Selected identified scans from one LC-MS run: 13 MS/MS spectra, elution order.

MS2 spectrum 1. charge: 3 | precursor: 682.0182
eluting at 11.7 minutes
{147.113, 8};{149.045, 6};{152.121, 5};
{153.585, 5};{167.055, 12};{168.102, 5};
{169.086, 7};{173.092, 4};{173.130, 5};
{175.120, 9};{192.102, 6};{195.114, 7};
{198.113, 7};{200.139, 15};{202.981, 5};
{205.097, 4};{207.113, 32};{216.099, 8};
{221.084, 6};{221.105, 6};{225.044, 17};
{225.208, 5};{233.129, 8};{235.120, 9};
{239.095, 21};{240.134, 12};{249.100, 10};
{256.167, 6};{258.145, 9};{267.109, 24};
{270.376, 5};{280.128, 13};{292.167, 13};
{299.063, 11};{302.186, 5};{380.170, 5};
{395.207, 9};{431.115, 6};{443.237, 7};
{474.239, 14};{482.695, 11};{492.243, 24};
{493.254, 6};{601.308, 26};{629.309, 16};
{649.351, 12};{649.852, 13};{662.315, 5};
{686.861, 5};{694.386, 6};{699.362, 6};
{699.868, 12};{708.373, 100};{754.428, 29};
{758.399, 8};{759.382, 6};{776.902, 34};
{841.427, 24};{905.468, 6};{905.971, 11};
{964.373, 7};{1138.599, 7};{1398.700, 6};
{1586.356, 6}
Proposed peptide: AYKEHPYGTSRPTIGGGPR (fairly confident, 90%)
Mods: none
Calculated monoisotopic mass: 2043.0286 Da
Protein: Uncharacterized protein (NITMOv2_1456, A0A0K2GAA6)
Peak assignments:
  708.373 y14^2
  776.902 y15^2
  207.113 a2
  754.428 y8
  601.308 a5
  492.243 b4
  841.427 y16^2
  267.109 int. EH
  629.309 b5
  474.239 b4-H2O
  292.167 int. YK
  240.134 int. KE-H2O
  699.868 y14-NH3^2
  905.971 y17^2 iso1
  249.100 int. EH-H2O
  235.120 int. HP
  175.120 y1
  395.207 int. KEH
  258.145 int. KE
  443.237 y5
  1138.599 y12-NH3
  905.468 y17^2
  699.362 y14-H2O^2
  1398.700 y14-NH3

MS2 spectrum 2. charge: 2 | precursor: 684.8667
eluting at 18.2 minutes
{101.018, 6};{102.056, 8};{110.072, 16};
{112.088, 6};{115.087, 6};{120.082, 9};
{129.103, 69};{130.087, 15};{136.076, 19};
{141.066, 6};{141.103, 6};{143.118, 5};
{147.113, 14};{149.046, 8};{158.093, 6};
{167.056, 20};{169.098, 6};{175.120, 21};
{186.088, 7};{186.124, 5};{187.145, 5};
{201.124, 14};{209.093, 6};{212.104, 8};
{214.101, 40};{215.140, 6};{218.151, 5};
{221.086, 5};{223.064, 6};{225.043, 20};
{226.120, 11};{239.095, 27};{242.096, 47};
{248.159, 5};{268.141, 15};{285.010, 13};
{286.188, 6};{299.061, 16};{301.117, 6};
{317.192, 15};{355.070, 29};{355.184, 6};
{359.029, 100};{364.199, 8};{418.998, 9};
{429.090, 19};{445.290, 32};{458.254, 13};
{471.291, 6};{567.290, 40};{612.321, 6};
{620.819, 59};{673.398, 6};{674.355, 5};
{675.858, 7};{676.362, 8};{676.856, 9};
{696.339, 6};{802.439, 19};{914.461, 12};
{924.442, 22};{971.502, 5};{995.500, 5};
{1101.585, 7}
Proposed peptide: (pyro)-QRLADELDAARK (fairly confident, 90%)
Mods: cyclisation to pyroglutamate on the N-terminus
Calculated monoisotopic mass: 1367.7157 Da
Protein: Putative Outer membrane protein, OmpA/MotB family (NITMOv2_0198, A0A0K2G6R5)
Peak assignments:
  129.103 y1-H2O
  567.290 b5
  445.290 y4
  924.442 b8
  802.439 y7
  268.141 b2
  130.087 y1-NH3
  147.113 y1
  676.362 parent-NH3^2
  364.199 b3-NH3
  102.056 imm. E
  675.858 parent-H2O^2
  1101.585 y10
  112.088 imm. R-NH3
  673.398 y6
  286.188 y2-NH3
  696.339 b6

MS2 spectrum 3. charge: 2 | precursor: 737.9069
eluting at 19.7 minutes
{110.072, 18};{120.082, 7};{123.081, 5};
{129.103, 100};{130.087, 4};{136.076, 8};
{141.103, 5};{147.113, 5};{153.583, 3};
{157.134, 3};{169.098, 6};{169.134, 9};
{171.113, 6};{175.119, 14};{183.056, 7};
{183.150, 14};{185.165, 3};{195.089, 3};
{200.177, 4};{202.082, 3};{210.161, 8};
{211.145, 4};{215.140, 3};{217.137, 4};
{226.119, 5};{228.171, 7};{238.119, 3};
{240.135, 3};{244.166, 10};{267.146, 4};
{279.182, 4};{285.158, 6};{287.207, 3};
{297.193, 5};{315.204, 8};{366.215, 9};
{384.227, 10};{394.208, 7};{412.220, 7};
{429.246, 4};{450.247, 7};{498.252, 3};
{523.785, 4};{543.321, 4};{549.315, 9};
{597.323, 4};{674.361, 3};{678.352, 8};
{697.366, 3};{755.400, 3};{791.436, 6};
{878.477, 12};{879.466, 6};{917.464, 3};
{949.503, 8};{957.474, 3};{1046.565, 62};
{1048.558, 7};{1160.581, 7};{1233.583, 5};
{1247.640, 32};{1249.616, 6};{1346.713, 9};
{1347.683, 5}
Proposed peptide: KVSNPASLEVAGFR (confident, 99%)
Mods: none
Calculated monoisotopic mass: 1473.7940 Da
Protein: Lipoprotein (NITMOv2_3711, A0A0K2GGL1)
Peak assignments:
  1046.565 y10
  1247.640 y12
  175.119 y1
  878.477 y8
  549.315 y5
  1346.713 y13
  949.503 y9
  210.161 b2-H2O
  315.204 b3
  678.352 y6
  120.082 imm. F
  412.220 b4-NH3
  228.171 b2
  450.247 y4
  169.098 int. PA
  791.436 y7
  171.113 int. VA
  141.103 int. PA-CO
  297.193 b3-H2O
  429.246 b4
  211.145 b2-NH3
  200.177 a2
  597.323 int. PASLEV
  523.785 y10^2
  202.082 int. SN
  287.207 a3

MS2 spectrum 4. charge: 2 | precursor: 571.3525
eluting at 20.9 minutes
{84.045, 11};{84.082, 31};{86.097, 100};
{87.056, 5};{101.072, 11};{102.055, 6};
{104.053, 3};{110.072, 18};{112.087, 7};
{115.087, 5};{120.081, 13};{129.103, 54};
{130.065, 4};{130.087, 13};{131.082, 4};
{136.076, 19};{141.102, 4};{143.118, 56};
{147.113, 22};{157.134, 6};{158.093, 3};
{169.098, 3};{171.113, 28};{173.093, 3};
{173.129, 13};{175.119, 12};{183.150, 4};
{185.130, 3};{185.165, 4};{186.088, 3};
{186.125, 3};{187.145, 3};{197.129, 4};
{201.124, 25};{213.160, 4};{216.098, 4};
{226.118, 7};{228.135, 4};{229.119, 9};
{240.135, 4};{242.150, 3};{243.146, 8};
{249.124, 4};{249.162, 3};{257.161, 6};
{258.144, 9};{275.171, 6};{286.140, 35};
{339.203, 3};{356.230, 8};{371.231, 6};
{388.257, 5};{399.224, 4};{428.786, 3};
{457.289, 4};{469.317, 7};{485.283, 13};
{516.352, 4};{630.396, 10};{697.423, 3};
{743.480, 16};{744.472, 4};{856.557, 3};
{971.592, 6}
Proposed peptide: GLDILNKIQK (confident, 99%)
Mods: none
Calculated monoisotopic mass: 1140.6867 Da
Protein: TRAM domain-containing protein (NITMOv2_3471, A0A0K2GFY0)
Peak assignments:
  86.097 imm. L/I
  143.118 a2
  129.103 y1-H2O
  286.140 b3
  84.082 imm. K-NH3
  171.113 b2
  201.124 int. LD-CO
  147.113 y1
  743.480 y6
  130.087 y1-NH3
  84.045 imm. Q-NH3
  101.072 imm. Q
  630.396 y5
  229.119 int. LD
  258.144 a3
  356.230 int. LNK
  243.146 int. NK
  469.317 int. ILNK
  275.171 y2
  971.592 y8
  371.231 y3-NH3
  257.161 y2-H2O
  388.257 y3
  87.056 imm. N
  228.135 int. LN
  399.224 b4
  516.352 y4
  856.557 y7
  242.150 int. IQ
  428.786 y7^2

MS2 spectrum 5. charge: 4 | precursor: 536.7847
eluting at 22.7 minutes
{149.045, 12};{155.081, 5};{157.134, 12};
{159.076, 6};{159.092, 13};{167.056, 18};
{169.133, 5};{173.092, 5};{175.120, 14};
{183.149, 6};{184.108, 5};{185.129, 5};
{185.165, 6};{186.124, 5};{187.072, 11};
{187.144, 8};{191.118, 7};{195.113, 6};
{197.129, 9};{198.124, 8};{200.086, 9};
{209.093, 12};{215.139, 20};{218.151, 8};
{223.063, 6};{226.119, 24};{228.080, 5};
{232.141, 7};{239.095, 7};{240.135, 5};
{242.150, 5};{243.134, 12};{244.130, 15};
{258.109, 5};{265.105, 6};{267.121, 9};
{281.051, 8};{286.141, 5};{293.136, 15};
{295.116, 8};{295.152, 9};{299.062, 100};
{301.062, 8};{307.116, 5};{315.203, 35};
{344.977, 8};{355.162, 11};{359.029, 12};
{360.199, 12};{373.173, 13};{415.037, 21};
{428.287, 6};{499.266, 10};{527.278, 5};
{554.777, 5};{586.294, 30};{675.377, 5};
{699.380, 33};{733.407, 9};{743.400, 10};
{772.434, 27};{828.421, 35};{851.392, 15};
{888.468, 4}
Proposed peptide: GADGKEFKFQPPVGEELPAK (fairly confident, 90%)
Mods: none
Calculated monoisotopic mass: 2143.0950 Da
Protein: Aconitate hydratase A (acnA, A0A0K2G845)
Peak assignments:
  315.203 y3
  743.400 y7
  218.151 y2
  428.287 y4
  554.777 b10^2

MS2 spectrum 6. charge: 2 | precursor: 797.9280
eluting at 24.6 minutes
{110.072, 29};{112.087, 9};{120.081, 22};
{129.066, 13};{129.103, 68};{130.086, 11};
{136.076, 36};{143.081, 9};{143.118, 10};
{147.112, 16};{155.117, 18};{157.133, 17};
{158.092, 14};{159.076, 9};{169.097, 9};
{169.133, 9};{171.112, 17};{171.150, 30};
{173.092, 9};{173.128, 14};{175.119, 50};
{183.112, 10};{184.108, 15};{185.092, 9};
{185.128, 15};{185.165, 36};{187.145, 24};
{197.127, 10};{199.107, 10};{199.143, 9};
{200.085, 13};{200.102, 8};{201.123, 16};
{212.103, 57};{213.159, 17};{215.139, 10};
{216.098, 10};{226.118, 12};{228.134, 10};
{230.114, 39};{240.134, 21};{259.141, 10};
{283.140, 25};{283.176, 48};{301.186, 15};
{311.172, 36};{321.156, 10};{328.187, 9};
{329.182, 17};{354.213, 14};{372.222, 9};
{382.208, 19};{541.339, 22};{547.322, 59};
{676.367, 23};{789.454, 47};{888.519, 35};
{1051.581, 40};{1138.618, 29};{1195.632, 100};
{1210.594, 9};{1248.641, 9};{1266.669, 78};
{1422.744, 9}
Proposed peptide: AGTVAGSYVLEGTITR (confident, 99%)
Mods: none
Calculated monoisotopic mass: 1593.8362 Da
Protein: Translation initiation factor IF-2 (infB, A0A0K2GJQ7)
Peak assignments:
  1195.632 y11
  1266.669 y12
  547.322 y5
  212.103 b3-H2O
  175.119 y1
  789.454 y7
  1051.581 y9
  230.114 b3
  185.165 int. VL-CO
  311.172 b4-H2O
  136.076 imm. Y
  888.519 y8
  1138.618 y10
  187.145 int. TI-CO
  676.367 y6
  382.208 b5-H2O
  171.112 int. VA
  329.182 b4
  213.159 int. VL
  201.123 int. TV
  301.186 a4
  173.128 int. TV-CO
  158.092 y1-NH3
  129.066 b2
  183.112 int. TV-H2O
  143.118 int. VA-CO
  259.141 y2-NH3
  215.139 int. TI
  228.134 int. VAG
  197.127 int. TI-H2O
  216.098 int. AGS
  372.222 y3-NH3
  159.076 int. GT
  112.087 imm. R-NH3

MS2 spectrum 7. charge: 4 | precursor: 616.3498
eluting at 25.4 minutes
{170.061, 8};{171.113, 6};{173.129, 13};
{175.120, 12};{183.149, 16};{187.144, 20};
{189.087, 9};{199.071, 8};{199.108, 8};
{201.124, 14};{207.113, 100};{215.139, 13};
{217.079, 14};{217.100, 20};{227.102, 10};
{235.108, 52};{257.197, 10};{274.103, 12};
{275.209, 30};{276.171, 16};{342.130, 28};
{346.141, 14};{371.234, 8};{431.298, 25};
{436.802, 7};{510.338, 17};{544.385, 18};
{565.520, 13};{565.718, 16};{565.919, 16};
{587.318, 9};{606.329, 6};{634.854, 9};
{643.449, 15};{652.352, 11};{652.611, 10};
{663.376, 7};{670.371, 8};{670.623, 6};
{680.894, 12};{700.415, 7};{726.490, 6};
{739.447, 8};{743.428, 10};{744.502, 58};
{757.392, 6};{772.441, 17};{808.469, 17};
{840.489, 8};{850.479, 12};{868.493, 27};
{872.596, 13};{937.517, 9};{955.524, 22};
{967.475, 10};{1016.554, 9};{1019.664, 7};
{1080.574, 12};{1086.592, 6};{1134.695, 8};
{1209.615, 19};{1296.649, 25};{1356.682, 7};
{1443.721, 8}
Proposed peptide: FSELTRPIASPEDFKTVIGVKK (confident, 99%)
Mods: none
Calculated monoisotopic mass: 2461.3581 Da
Protein: Putative NHL repeat protein (NITMOv2_1342, A0A0K2G9Z7)
Peak assignments:
  207.113 a2
  744.502 y7
  235.108 b2
  275.209 y2
  342.130 int. PED
  431.298 y4
  217.100 b2-H2O
  187.144 int. LT-CO
  544.385 y5
  510.338 y9^2
  772.441 y21^3
  276.171 int. FK
  643.449 y6
  346.141 b3-H2O
  201.124 int. TV
  872.596 y8
  215.139 int. LT
  173.129 int. TV-CO
  680.894 y12^2
  227.102 int. PE
  257.197 y2-H2O
  743.428 y20^3
  1016.554 b18^2
  1134.695 y10
  1443.721 b13
  199.108 int. PE-CO
  1019.664 y9
  436.802 y8^2
  700.415 y19^3
  171.113 int. IG
  726.490 y7-H2O

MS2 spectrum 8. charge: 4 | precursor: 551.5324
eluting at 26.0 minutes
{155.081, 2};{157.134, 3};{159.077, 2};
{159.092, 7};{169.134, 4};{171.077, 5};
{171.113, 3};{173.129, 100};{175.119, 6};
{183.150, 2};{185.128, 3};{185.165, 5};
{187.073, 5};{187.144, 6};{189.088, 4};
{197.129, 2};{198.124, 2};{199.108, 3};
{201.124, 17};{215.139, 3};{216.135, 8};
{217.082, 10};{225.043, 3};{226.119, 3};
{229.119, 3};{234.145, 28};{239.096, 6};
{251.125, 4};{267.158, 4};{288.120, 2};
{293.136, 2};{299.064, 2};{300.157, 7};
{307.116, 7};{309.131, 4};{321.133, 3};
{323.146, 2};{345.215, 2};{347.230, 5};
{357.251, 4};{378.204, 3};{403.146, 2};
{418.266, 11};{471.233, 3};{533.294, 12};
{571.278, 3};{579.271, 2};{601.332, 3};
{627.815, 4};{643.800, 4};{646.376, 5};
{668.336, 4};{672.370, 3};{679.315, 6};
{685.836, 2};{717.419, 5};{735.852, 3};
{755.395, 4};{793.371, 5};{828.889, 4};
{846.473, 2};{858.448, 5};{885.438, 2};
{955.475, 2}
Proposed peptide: SLTDADHRKFADEALDALSK (fairly confident, 90%)
Mods: none
Calculated monoisotopic mass: 2202.0917 Da
Protein: ATP synthase subunit b (atpF, A0A0K2GI75)
Peak assignments:
  173.129 a2
  234.145 y2
  201.124 b2
  533.294 y5
  418.266 y4
  217.082 int. TD
  216.135 y2-H2O
  300.157 int. ALD
  187.144 int. LT-CO
  347.230 y3
  646.376 y6
  858.448 y15^2
  187.073 int. DA
  717.419 y7
  189.088 int. TD-CO
  668.336 y18^3
  229.119 int. LD
  215.139 int. LT
  157.134 int. AL-CO
  185.128 int. AL
  403.146 int. TDAD
  288.120 int. TDA
  159.077 int. DA-CO
  885.438 y16-NH3^2
  197.129 int. LT-H2O

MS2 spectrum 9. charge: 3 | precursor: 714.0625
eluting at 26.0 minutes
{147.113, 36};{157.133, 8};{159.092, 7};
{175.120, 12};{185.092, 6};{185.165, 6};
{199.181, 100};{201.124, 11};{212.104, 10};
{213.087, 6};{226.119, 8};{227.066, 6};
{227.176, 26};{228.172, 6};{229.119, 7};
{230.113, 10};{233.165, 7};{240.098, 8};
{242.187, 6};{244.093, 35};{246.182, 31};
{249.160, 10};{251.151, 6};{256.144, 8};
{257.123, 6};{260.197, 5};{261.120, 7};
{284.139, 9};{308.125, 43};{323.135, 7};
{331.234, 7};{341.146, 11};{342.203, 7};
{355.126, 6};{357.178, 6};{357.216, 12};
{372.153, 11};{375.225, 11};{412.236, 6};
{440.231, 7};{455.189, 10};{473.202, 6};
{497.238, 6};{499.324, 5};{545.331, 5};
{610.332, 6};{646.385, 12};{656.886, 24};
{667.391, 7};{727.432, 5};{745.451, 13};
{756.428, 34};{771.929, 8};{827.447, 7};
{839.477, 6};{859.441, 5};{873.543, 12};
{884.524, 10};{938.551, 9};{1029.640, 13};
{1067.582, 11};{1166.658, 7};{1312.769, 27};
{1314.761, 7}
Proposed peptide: IIDQQTEPWGVKVTAVEVK (confident, 99%)
Mods: none
Calculated monoisotopic mass: 2139.1576 Da
Protein: Protein QmcA (NITMOv2_0375, A0A0K2G754)
Peak assignments:
  199.181 a2
  147.113 y1
  244.093 int. DQ
  246.182 y2
  1312.769 y12
  227.176 b2
  656.886 y12^2
  745.451 y7
  1029.640 y10
  357.216 y3-H2O
  873.543 y8
  646.385 y6
  375.225 y3
  201.124 int. VT
  372.153 int. DQQ
  212.104 int. QT-H2O
  230.113 int. QT
  284.139 int. PW
  256.144 int. PW-CO
  771.929 y14^2
  229.119 int. ID
  440.231 int. PWGV
  667.391 int. PWGVKV
  342.203 b3
  159.092 imm. W
  827.447 y15-NH3^2
  473.202 int. DQQT
  257.123 int. QQ
  228.172 y2-H2O
  357.178 int. IDQ
  545.331 y5
  727.432 y7-H2O

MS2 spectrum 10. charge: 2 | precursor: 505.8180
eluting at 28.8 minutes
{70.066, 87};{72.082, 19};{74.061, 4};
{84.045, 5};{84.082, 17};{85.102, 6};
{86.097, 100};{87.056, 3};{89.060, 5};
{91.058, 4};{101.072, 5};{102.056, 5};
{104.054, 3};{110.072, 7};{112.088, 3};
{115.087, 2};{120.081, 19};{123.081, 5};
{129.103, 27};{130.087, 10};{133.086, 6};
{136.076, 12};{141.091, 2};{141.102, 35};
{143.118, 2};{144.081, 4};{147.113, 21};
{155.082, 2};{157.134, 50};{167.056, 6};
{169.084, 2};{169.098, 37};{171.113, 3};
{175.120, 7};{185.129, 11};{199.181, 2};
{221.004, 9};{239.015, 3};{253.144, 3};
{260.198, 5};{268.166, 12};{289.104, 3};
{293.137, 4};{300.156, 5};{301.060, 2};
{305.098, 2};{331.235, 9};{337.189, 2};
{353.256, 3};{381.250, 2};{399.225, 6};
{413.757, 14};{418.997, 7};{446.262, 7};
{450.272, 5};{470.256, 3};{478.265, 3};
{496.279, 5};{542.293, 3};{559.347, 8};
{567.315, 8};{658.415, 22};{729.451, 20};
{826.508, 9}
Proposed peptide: ALPAVLDALK (confident, 99%)
Mods: none
Calculated monoisotopic mass: 1009.6172 Da
Protein: HEAT repeat domain-containing protein (NITMOv2_4500, A0A0K2GJ22)
Peak assignments:
  86.097 imm. L/I
  70.066 imm. P
  157.134 a2
  169.098 int. PA
  141.102 int. PA-CO
  129.103 y1-H2O
  658.415 y6
  147.113 y1
  729.451 y7
  72.082 imm. V
  84.082 imm. K-NH3
  413.757 y8^2
  268.166 int. PAV
  185.129 b2
  130.087 y1-NH3
  331.235 y3
  826.508 y8
  567.315 int. PAVLDA
  559.347 y5
  446.262 y4
  399.225 int. AVLD
  300.156 int. LDA
  496.279 int. PAVLD
  260.198 y2
  171.113 int. AV
  381.250 int. LPAV
  143.118 int. AV-CO

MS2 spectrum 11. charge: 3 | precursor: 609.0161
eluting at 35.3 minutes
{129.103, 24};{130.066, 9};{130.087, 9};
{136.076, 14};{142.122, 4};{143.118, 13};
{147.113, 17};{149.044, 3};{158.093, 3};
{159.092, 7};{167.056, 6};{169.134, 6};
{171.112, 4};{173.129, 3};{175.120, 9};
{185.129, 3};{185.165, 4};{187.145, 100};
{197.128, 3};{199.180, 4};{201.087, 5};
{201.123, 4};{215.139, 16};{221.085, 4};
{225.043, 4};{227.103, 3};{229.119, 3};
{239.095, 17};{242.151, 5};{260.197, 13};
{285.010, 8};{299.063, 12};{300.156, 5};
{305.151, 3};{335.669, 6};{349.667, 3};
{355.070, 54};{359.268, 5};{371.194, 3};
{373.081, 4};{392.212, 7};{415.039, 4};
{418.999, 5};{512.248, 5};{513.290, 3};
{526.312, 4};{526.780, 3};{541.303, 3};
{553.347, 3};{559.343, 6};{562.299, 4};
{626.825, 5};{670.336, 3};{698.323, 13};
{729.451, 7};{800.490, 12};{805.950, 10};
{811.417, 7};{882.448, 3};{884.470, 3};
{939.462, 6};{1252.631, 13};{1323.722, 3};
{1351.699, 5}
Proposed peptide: TLPEREWIAGLAEVIK (fairly confident, 90%)
Mods: none
Calculated monoisotopic mass: 1824.0145 Da
Protein: 3-dehydroquinate synthase (aroB, A0A0K2G9M9)
Peak assignments:
  187.145 a2
  129.103 y1-H2O
  147.113 y1
  215.139 b2
  260.197 y2
  698.323 int. PEREW
  800.490 y8
  805.950 y14^2
  130.087 y1-NH3
  729.451 y7
  159.092 imm. W
  559.343 y5
  242.151 int. IAG
  359.268 y3
  512.248 int. PERE
  300.156 int. AEV
  371.194 int. GLAE
  197.128 b2-H2O

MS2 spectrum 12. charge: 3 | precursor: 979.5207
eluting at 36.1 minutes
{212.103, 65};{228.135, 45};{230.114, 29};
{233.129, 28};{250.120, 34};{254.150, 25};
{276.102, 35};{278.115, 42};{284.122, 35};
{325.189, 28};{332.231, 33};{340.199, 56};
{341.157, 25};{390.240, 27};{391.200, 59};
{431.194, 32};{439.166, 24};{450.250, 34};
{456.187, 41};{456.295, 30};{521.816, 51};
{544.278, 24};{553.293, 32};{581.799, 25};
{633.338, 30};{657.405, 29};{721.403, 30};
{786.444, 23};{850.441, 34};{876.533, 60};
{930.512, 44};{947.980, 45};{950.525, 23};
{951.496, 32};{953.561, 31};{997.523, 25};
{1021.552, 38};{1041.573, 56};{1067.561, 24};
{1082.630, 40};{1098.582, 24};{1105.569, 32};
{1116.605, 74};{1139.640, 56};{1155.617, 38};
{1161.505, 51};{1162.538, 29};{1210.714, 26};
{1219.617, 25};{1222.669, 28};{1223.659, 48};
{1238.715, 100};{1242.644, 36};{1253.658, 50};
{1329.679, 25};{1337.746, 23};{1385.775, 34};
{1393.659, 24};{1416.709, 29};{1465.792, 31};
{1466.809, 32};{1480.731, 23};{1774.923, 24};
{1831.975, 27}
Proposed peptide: SVIEALRLAEGVFASSSGGPGTEATVKM(ox)R (fairly confident, 90%)
Mods: oxidation on M28
Calculated monoisotopic mass: 2935.5073 Da
Protein: Putative Vitamin B12 transporter BtuB (NITMOv2_1830, A0A0K2GBC1)
Peak assignments:
  1238.715 b12
  212.103 int. GGP
  1041.573 y10-CH4SO
  1139.640 b11
  1082.630 b10
  1155.617 y12-CH4SO
  1242.644 y13-CH4SO
  1385.775 b13
  450.250 y3
  850.441 y7
  951.496 y8
  553.293 y10^2
  1105.569 y10
  953.561 b9
  721.403 y6
  633.338 y5-NH3
  1416.709 y28-NH3^2
  657.405 y6-CH4SO
  1831.975 b19
  1210.714 a12
  1329.679 y14-CH4SO
  581.799 y11^2
  1219.617 y12
  1393.659 y14
  544.278 y10-H2O^2
  1774.923 b18
  786.444 y7-CH4SO
  1480.731 y15

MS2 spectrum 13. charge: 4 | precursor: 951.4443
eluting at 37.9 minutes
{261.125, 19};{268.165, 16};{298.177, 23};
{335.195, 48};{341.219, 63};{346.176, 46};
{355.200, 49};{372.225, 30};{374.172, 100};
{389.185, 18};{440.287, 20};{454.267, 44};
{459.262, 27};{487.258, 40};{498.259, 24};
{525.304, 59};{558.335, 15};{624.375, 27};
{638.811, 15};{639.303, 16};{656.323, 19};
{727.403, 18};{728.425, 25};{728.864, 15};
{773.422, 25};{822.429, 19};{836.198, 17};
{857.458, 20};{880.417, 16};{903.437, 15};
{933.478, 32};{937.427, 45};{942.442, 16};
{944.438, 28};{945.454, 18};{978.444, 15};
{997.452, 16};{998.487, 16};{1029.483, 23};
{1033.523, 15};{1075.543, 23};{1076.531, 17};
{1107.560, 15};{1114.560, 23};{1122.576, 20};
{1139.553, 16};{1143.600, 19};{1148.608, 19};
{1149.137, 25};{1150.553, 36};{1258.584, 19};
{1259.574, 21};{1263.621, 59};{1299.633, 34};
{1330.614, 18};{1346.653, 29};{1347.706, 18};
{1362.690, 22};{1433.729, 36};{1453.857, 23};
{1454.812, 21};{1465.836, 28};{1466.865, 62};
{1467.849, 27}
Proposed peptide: (pyro)-QYVIFGNHSLFGHFDWANTGYSHDGVMLQYSTK (fairly confident, 90%)
Mods: cyclisation to pyroglutamate on the N-terminus
Calculated monoisotopic mass: 3801.7311 Da
Protein: Alginate export domain-containing protein (NITMOv2_4425, A0A0K2GIM6)
Peak assignments:
  374.172 b3
  335.195 y3
  346.176 a3
  487.258 b4
  1346.653 b12
  459.262 a4
  498.259 y4
  1029.483 b9
  942.442 b8
  978.444 b26^3

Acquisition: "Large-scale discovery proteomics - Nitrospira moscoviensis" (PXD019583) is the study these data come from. Sample species: Nitrospira moscoviensis. Sample conditions: strain: M-1; genome: NZ_CP011801.1; material: cells; medium: NOB mineral salts medium with nitrite; setting: membrane bioreactor, steady state; extract: membrane protein fraction (DDM solubilised). Digestion protease: trypsin. Acquisition instrument: Q Exactive.